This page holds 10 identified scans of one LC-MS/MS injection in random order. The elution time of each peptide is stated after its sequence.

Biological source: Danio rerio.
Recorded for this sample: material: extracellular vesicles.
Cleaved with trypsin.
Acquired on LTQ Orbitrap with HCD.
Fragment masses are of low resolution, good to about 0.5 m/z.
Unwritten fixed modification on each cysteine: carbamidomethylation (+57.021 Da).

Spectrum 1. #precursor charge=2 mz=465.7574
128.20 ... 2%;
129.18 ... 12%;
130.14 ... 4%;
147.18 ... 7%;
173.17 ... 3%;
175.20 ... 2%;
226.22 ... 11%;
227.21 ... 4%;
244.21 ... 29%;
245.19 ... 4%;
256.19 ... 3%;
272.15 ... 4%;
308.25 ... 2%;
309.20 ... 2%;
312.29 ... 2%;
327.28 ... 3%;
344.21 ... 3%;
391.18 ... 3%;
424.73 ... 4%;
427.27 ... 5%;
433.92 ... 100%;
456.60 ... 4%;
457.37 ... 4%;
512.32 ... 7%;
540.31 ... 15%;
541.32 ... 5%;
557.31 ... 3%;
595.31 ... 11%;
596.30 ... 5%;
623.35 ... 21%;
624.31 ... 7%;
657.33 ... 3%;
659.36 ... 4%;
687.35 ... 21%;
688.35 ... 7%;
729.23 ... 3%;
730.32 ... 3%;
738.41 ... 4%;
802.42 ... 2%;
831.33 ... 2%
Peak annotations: y1 +K (147.18), y2 +P (244.21), y3 +M[Oxidation] (391.18), y7 (802.42), b2 +KP (226.22), b3 +T (327.28), b5 +VN (540.31), b6 +M[Oxidation] (687.35), y1-H2O (129.18), a5 (512.32), a6 (659.36), b5 iso1 (541.32)
Call: KPTVNM[Oxidation]PK (firm)
tR = 38.5 min

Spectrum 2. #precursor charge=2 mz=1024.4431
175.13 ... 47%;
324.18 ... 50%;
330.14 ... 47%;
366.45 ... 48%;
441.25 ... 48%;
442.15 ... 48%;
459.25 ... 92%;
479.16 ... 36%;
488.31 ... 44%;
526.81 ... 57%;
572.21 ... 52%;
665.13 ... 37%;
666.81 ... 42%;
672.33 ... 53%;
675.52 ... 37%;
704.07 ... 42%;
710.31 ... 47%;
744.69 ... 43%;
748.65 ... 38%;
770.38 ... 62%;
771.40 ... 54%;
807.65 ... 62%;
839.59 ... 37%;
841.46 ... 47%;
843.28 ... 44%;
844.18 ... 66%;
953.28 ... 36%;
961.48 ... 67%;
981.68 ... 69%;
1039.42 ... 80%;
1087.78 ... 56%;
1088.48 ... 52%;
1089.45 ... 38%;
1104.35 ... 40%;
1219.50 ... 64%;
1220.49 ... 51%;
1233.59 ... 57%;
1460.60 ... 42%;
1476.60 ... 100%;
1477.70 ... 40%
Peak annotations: y4 (479.16), y6 +YQ (770.38), y7 +A (841.46), y9 +CS (1088.48), y10 +M (1219.50), y12 +QE (1476.60), b3 +SNQ (330.14), b4 +E (459.25), b5 +I (572.21), b4-H2O (441.25), a6 (672.33), y9 iso1 (1089.45), y10 iso1 (1220.49), y12 iso1 (1477.70)
Call: SNQEIQEMCSAYQNAFK (firm)
tR = 83.0 min

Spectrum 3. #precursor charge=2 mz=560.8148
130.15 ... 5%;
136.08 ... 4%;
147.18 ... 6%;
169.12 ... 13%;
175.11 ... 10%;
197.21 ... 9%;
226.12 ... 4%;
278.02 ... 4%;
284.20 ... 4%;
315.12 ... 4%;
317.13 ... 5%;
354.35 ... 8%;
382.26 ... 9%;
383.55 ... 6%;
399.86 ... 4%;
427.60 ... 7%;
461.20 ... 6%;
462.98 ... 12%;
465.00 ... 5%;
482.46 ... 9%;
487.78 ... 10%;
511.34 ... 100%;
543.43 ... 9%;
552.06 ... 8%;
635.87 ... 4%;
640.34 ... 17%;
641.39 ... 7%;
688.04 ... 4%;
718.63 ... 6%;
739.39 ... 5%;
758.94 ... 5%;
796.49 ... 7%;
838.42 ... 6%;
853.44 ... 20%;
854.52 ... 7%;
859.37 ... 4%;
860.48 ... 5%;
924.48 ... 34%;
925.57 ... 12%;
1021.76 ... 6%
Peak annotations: y1 +R (175.11), y4 +VAH (482.46), y6 +SA (640.34), y7 +V (739.39), y8 +G (796.49), y9 +G (853.44), y10 +A (924.48), y10++ (462.98), y11 +P (1021.76), y11++ (511.34), b2 +VP (197.21), b5 +AGG (382.26), a2 (169.12), a5 (354.35), parent-H2O++ (552.06), y6 iso1 (641.39), y9 iso1 (854.52), y10 iso1 (925.57)
Call: VPAGGVSAVAHR (firm)
tR = 25.7 min

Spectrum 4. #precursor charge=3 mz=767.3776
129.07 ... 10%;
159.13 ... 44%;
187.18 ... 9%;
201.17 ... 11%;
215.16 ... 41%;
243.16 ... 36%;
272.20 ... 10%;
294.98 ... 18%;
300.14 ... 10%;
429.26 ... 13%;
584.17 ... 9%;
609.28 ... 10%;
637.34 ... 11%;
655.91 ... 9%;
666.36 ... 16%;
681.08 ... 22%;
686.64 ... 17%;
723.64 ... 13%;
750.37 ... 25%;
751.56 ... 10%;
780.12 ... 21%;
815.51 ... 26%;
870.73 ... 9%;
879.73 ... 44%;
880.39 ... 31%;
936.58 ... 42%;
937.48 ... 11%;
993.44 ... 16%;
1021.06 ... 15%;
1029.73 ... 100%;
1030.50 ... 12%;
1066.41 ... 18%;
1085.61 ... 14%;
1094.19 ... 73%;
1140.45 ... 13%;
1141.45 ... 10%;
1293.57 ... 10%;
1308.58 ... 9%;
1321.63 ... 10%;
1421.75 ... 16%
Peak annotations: y6 (750.37), y11 (1293.57), y13++ +HQ (780.12), y14++ +A (815.51), y15++ +E (880.39), y16++ +L (936.58), y17++ +W (1029.73), y18++ +E (1094.19), b2 +IE (243.16), b3 +W (429.26), b11 (1308.58), a2 (215.16), y12 or b12 (1421.75), immonium W (159.13), y6 iso1 (751.56)
Call: IEWLEAHQDADLEEFQAKK (firm)
tR = 76.8 min

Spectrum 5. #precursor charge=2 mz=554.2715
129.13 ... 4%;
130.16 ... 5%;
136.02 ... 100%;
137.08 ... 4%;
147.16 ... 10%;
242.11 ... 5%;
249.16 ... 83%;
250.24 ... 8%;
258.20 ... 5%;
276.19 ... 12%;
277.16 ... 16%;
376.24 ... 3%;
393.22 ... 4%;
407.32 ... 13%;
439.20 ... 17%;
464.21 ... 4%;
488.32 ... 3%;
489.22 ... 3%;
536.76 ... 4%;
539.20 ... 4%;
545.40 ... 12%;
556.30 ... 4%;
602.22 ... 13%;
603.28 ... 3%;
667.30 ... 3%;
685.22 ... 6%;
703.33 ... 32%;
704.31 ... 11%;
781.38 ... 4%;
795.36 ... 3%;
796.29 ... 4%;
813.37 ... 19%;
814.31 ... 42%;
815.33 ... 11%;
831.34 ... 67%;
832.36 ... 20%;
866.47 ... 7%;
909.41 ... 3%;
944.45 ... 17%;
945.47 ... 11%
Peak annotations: y1 +K (147.16), y2 +E (276.19), y3 +Y (439.20), y4 +Y (602.22), y5 +T (703.33), y6 +Q (831.34), y7 +L (944.45), b2 +YL (277.16), y1-H2O (129.13), y1-NH3 (130.16), y2-H2O (258.20), y5-H2O (685.22), y6-H2O (813.37), y6-H2O++ (407.32), b4-H2O (488.32), b4-NH3 (489.22), a2 (249.16), b6-H2O or y6-NH3 (814.31), parent-H2O++ (545.40), y4 iso1 (603.28), y5 iso1 (704.31), y7 iso1 (945.47)
Call: YLQTYYEK (firm)
tR = 40.3 min

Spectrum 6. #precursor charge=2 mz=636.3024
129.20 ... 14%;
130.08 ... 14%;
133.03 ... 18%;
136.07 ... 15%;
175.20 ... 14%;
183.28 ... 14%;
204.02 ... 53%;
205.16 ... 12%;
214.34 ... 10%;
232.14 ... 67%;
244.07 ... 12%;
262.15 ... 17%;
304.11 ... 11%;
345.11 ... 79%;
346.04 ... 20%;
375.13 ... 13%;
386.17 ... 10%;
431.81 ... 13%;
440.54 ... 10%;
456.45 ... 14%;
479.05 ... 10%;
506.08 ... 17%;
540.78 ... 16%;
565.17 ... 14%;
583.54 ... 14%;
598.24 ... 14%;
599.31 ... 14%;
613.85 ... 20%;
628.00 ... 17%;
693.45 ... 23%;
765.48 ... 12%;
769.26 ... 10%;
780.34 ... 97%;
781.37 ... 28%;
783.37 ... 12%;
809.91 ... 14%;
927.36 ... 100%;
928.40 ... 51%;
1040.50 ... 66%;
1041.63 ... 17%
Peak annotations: y1 +R (175.20), y4 +GFW (565.17), y5 +Q (693.45), y6 +S (780.34), y7 +F (927.36), y8 +L (1040.50), b2 +CA (232.14), b3 +L (345.11), a1 (133.03), a2 (204.02), y6 iso1 (781.37), y7 iso1 (928.40), y8 iso1 (1041.63)
Call: CALFSQGFWR (firm)
tR = 96.9 min

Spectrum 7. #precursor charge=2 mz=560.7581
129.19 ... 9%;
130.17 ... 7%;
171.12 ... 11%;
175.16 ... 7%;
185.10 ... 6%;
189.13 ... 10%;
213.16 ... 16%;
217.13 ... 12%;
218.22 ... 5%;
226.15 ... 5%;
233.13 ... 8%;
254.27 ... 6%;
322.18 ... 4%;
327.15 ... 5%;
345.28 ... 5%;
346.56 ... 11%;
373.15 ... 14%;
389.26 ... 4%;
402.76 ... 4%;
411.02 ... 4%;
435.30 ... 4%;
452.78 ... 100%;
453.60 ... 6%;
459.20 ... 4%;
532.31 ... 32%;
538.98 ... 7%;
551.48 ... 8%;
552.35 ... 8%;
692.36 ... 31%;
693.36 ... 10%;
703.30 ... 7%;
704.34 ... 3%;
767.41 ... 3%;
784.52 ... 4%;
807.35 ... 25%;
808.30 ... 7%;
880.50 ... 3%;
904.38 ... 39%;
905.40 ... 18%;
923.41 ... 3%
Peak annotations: y1 +R (175.16), y2 +F (322.18), y3 +I (435.30), y4 +P (532.31), y5 +C (692.36), y5++ (346.56), y6 +D (807.35), y7 +P (904.38), y7++ (452.78), b2 +TD (217.13), a2 (189.13), y5 iso1 (693.36), y6 iso1 (808.30), y7 iso1 (905.40)
Call: TDPDCPIFR (firm)
tR = 51.3 min

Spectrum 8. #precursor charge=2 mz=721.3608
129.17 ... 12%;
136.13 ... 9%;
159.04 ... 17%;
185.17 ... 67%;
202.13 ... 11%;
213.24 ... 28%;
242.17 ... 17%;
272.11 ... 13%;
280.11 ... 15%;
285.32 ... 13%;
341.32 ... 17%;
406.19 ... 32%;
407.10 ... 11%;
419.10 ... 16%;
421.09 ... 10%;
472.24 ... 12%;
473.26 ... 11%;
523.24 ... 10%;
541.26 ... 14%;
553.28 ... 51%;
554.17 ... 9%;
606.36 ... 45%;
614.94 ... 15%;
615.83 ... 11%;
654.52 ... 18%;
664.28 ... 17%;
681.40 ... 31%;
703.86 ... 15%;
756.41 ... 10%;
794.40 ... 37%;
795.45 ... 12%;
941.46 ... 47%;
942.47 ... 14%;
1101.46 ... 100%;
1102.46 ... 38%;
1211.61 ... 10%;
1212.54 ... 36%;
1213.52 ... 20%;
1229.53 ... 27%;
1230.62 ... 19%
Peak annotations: y4 (406.19), y5 +F (553.28), y6 +Q (681.40), y7 +I (794.40), y8 +F (941.46), y9 +C (1101.46), y10 +Q (1229.53), b2 +VL (213.24), y1-H2O (129.17), y6-NH3 (664.28), y10-H2O (1211.61), y10-NH3 (1212.54), y10-H2O++ (606.36), a2 (185.17), b3 or y6++ (341.32), y4 iso1 (407.10), y5 iso1 (554.17), y7 iso1 (795.45), y8 iso1 (942.47), y9 iso1 (1102.46), y10-NH3 iso1 (1213.52), y10 iso1 (1230.62)
Call: VLQCFIQFGSDK (firm)
tR = 87.3 min

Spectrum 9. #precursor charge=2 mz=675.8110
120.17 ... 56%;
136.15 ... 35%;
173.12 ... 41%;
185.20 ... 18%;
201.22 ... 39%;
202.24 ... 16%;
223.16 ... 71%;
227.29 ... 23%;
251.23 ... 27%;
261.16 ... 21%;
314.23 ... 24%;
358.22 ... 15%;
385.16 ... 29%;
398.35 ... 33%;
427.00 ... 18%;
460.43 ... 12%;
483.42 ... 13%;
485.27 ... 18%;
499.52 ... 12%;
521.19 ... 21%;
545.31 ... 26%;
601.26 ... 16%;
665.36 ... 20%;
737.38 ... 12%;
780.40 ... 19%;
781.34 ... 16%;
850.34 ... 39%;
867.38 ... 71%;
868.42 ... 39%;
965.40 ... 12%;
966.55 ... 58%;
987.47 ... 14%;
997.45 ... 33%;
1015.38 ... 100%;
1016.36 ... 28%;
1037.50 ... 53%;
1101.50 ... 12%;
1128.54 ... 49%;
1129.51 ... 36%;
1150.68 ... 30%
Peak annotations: y2 +FG (223.16), y4 +FL (483.42), b3 +YHG (358.22), b4 +Y (521.19), b8 (1015.38), b9 +L (1128.54), b7-H2O (850.34), b8-H2O (997.45), a8 (987.47), immonium F (120.17), b8 iso1 (1016.36), b9 iso1 (1129.51)
Call: YHGYPYSFLFG (firm)
tR = 111.7 min

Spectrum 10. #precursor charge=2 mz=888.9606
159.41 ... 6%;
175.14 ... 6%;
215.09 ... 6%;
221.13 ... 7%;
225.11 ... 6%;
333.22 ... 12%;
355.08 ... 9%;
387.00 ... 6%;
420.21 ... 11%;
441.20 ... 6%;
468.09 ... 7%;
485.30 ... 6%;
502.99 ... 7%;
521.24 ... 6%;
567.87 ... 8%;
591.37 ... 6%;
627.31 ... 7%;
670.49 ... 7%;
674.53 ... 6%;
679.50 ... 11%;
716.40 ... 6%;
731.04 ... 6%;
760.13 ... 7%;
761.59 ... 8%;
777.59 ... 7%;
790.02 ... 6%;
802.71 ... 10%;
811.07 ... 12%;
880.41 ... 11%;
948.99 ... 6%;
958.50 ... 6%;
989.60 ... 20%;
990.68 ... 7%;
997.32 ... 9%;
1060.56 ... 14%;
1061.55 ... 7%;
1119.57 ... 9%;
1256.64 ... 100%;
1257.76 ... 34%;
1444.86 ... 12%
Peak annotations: y1 +R (175.14), y6 (674.53), y7 +S (761.59), y9 +VE (989.60), y10 +A (1060.56), y12 +PV (1256.64), y13++ +T (679.50), y14 +S (1444.86), b3 +FGQ (333.22), b4 +S (420.21), b5 +T (521.24), y4-NH3 (485.30), y13-H2O++ (670.49), y9 iso1 (990.68), y10 iso1 (1061.55), y12 iso1 (1257.76)
Call: FGQSTPVAVESTADLVR (firm)
tR = 79.3 min